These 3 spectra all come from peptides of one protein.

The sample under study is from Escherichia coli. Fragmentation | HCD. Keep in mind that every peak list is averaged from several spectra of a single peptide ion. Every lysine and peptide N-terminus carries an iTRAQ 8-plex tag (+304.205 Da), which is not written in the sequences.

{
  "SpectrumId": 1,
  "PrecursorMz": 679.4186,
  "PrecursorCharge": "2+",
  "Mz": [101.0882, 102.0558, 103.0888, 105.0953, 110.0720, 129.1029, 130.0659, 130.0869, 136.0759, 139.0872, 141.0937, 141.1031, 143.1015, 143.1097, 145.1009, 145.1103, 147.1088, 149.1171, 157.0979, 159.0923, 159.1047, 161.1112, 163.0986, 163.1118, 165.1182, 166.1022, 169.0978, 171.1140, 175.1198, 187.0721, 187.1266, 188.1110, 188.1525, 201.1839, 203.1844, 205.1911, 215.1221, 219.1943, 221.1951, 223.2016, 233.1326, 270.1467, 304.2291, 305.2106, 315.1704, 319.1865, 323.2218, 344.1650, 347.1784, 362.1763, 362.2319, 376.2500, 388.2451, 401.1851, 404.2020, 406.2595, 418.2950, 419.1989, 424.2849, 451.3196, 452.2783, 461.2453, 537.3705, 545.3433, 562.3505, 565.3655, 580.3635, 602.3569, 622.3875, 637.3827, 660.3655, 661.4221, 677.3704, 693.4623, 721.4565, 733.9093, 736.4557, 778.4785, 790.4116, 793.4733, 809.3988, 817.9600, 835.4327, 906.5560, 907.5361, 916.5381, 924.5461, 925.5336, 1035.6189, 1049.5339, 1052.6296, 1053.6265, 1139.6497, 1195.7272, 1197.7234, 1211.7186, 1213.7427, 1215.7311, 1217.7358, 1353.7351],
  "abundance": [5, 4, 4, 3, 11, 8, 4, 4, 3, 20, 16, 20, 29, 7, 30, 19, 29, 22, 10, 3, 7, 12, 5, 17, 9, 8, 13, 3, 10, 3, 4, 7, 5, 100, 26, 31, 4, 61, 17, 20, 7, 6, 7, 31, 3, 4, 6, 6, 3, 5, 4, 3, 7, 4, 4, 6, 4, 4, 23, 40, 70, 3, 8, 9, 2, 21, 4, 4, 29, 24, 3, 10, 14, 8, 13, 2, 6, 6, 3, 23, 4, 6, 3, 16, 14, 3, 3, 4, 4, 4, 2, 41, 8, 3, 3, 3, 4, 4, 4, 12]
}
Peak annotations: 102.0558 [imm E], 305.2106 [tag ion], 424.2849 [a1], 451.3196 [y1], 452.2783 [b1], 537.3705 [a2], 562.3505 [y2-H2O], 565.3655 [b2], 580.3635 [y2], 622.3875 [b3], 637.3827 [y3], 693.4623 [a4], 721.4565 [b4], 736.4557 [y4], 778.4785 [b5], 793.4733 [y5], 906.5560 [y6]
Interpretation: FLGVGEK
Confidence: 0.99

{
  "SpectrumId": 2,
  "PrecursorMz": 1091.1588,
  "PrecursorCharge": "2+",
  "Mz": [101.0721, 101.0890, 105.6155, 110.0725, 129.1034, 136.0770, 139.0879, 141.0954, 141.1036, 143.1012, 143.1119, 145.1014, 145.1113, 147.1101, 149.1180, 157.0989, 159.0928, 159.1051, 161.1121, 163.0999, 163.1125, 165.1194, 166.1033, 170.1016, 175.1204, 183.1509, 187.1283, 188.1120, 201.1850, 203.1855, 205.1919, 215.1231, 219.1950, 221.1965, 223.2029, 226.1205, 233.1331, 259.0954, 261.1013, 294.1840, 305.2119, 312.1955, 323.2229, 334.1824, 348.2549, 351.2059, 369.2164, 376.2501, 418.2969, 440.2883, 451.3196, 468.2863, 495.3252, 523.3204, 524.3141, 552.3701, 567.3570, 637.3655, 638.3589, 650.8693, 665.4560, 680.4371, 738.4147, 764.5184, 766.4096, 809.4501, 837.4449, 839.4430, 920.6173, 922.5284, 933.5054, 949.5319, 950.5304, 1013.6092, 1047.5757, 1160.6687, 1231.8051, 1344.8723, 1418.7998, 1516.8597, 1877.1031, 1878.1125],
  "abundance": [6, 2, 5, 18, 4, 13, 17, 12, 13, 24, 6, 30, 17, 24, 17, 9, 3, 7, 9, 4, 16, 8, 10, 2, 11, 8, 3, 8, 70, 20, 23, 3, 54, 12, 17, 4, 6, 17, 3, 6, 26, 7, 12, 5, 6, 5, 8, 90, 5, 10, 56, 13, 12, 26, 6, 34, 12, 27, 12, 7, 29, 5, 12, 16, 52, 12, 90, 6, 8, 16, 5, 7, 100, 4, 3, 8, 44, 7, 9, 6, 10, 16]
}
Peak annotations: 129.1034 [internal-GV-CO], 157.0989 [internal-GV], 294.1840 [internal-PLT-H2O], 305.2119 [tag ion], 312.1955 [internal-PLT], 348.2549 [a1], 369.2164 [internal-PLTG], 376.2501 [b1], 451.3196 [y1], 468.2863 [internal-PLTGV], 495.3252 [a2], 523.3204 [b2], 552.3701 [y2], 567.3570 [internal-PLTGVV], 637.3655 [b3], 638.3589 [b3 isotope], 665.4560 [y3], 738.4147 [a4], 764.5184 [y4], 766.4096 [b4], 809.4501 [a5], 837.4449 [b5], 920.6173 [y6], 922.5284 [a6], 933.5054 [b6-NH3], 950.5304 [b6], 1047.5757 [b7], 1160.6687 [b8], 1231.8051 [y9], 1344.8723 [y10], 1516.8597 [b12]
Interpretation: AFNEALPLTGVVLTK
Confidence: 0.99

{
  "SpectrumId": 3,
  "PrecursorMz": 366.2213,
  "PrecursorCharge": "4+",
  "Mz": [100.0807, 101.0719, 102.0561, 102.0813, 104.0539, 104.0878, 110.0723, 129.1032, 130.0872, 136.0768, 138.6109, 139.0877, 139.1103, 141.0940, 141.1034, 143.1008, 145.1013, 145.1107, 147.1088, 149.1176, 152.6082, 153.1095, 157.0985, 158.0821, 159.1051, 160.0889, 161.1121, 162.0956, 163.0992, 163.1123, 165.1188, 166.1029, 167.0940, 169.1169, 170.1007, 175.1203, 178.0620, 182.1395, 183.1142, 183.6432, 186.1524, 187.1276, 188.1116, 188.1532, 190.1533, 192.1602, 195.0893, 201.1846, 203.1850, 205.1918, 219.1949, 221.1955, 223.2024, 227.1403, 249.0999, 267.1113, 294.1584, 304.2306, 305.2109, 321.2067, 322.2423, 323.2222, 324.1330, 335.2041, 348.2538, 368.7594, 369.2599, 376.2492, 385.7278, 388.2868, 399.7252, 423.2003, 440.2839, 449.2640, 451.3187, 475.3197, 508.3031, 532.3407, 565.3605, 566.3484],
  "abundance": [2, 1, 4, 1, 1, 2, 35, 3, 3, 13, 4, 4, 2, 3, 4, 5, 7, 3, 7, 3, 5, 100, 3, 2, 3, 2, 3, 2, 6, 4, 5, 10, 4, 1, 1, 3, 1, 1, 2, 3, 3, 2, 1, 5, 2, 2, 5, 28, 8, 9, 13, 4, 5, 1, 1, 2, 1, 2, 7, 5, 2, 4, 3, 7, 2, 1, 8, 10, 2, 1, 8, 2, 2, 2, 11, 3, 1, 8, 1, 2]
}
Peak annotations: 102.0561 [imm E], 110.0723 [imm H], 305.2109 [tag ion], 335.2041 [b4++], 348.2538 [a1], 376.2492 [b1], 399.7252 [b5++], 449.2640 [b6++], 451.3187 [y1], 475.3197 [b2], 532.3407 [b3], 565.3605 [y2]
Interpretation: AVGHEVNK
Confidence: 0.99

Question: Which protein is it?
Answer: Signal recognition particle protein (ffh, P0AGD7).

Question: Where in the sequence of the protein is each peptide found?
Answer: AVGHEVNK (59-66), AFNEALPLTGVVLTK (235-249), FLGVGEK (272-278).

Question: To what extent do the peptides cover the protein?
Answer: 30 of 453 residues; coverage 7%.